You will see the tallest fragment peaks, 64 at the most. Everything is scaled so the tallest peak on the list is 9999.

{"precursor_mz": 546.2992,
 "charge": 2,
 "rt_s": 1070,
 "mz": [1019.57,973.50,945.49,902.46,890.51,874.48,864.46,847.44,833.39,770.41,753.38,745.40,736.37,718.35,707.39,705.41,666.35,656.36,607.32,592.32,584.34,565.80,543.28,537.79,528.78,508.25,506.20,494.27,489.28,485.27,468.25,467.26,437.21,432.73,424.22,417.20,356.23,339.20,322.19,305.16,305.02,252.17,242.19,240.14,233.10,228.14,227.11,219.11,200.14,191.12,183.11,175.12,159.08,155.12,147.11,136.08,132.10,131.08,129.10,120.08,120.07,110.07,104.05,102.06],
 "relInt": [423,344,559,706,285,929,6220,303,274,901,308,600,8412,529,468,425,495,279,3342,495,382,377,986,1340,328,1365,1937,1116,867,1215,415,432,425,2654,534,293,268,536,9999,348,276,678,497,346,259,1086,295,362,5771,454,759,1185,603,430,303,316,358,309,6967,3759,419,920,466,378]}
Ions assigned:
175.12 y1
322.19 y2
437.21 y3
508.25 y4
607.32 y5
736.37 y6
864.46 y7
432.73 y7++
489.28 y8++
228.14 b2
356.23 b3
485.27 b4
584.34 b5
770.41 b7
305.16 y2-NH3
718.35 y6-H2O
847.44 y7-NH3
424.22 y7-NH3++
339.20 b3-NH3
467.26 b4-H2O
468.25 b4-NH3
753.38 b7-NH3
200.14 a2
537.79 prec-NH3++
242.19 int LK
102.06 imm. E
120.08 imm. F
ID: NLKEVADFR, probability 0.99
Mods: none
Formula: C48H78N14O15
Calculated monoisotopic mass: 1090.5771 Da
Mass error: +6.2 ppm
Bonds covered: 8 of 8
Cleavage: one end was not made by the enzyme
Order taken from the database: none

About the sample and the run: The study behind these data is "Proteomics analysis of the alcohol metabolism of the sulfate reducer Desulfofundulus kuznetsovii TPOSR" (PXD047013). The biological source of the sample is Desulfofundulus sp. TPOSR. The sample: strain: TPOSR (DSM 110707); genome: GCF_011393055.1; material: cells; treatment: methanol (20 mM) as electron donor; time: mid-exponential phase. Protease used: trypsin. For these measurements the instrument was Orbitrap Exploris 480 and fragmentation was done by HCD.